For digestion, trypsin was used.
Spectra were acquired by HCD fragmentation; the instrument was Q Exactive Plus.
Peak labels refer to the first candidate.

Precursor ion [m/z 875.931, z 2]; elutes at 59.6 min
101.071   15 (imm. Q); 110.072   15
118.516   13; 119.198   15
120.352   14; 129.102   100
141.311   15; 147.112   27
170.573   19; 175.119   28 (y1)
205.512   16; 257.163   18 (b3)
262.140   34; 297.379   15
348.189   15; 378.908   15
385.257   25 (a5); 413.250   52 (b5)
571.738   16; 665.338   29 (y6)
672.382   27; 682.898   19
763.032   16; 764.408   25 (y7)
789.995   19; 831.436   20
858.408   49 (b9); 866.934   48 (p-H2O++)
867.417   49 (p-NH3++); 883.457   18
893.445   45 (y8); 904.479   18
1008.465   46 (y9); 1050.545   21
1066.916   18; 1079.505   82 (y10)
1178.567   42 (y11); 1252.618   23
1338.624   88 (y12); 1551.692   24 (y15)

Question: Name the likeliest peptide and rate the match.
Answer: KAGGVC(+57.02)VADEVQTGFGR, 99%